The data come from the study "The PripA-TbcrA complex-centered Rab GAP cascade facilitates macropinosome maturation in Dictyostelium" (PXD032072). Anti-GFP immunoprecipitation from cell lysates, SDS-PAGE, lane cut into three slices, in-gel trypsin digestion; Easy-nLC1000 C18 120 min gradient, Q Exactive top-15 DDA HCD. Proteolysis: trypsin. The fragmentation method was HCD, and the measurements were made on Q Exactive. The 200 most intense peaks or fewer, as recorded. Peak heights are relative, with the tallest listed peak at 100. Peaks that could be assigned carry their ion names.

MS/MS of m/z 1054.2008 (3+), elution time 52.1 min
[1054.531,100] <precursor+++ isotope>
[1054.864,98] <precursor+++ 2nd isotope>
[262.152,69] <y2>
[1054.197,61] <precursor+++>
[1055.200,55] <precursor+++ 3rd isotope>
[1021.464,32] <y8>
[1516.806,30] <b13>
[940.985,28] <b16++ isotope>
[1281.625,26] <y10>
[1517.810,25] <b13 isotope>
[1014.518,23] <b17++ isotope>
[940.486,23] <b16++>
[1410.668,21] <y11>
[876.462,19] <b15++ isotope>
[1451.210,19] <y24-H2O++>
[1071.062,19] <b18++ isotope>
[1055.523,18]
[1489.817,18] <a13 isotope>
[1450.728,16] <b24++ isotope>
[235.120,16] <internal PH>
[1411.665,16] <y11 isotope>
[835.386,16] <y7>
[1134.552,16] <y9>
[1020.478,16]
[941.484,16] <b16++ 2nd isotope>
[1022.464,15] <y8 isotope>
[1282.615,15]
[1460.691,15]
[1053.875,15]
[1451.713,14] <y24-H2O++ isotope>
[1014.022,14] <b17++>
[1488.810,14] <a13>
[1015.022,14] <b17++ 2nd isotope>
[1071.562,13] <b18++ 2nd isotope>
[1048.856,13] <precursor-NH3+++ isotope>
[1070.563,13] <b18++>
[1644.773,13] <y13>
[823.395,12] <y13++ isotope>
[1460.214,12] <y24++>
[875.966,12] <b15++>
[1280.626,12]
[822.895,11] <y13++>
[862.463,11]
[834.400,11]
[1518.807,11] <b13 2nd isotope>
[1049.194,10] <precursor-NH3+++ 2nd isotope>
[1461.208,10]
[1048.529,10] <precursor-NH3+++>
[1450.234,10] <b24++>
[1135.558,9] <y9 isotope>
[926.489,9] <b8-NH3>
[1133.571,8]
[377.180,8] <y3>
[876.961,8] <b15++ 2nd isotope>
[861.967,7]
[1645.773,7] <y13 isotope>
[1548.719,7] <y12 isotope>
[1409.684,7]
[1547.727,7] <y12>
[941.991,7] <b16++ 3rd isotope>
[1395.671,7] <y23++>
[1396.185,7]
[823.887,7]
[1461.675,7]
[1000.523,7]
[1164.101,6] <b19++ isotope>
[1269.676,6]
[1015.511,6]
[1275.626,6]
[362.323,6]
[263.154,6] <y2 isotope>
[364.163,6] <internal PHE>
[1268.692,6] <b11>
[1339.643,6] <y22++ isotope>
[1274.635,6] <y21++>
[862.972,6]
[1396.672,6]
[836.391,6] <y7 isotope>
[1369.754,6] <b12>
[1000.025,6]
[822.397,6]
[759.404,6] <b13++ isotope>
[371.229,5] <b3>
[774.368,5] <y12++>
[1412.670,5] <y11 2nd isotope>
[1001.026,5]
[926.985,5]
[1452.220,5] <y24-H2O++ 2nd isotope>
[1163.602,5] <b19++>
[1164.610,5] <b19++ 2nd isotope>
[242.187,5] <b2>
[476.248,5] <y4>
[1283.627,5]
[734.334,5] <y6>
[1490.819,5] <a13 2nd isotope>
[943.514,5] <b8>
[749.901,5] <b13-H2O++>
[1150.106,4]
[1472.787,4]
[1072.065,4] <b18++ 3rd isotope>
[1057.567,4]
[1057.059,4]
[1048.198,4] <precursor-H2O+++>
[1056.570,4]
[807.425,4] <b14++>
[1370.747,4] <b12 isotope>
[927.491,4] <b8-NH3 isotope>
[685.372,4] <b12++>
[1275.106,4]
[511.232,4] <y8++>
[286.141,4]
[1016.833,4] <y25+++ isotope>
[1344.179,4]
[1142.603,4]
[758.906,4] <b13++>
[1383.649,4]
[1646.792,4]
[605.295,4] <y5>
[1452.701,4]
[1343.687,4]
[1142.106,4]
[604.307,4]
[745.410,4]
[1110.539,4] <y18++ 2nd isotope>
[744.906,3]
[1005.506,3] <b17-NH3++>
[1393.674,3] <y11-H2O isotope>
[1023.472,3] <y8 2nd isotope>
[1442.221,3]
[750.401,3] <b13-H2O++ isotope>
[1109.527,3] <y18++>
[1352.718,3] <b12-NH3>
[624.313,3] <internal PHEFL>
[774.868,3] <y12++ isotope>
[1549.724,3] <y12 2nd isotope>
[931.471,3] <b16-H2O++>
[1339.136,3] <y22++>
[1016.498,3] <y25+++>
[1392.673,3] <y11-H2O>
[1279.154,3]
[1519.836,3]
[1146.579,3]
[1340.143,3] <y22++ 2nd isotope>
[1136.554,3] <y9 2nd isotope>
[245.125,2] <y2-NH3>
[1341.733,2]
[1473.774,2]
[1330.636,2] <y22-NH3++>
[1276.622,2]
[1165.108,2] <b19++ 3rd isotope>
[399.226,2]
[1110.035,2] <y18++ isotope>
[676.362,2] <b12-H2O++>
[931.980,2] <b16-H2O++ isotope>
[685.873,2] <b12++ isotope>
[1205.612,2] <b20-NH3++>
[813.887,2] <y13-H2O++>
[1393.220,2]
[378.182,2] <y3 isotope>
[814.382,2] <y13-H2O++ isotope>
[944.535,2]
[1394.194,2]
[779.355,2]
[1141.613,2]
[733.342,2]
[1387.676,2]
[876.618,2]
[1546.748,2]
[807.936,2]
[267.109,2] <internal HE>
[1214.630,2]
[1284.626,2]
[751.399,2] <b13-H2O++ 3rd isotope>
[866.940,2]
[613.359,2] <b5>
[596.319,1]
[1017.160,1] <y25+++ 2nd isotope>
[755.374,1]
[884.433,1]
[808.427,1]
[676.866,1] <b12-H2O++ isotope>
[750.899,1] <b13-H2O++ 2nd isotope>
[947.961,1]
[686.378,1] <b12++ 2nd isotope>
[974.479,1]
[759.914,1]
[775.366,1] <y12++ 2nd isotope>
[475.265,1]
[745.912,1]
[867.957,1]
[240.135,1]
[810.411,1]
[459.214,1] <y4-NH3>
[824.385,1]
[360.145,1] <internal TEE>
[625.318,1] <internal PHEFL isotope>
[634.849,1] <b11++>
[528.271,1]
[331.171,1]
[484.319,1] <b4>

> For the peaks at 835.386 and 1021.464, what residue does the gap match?
They sit 186.078 apart, and that matches tryptophan (W) (residue mass 186.079).

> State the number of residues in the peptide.
Residues: 26.

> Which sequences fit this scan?
IKELESSRPVETFPHEFLWTEEVN(deam)SR
Match probability: 99%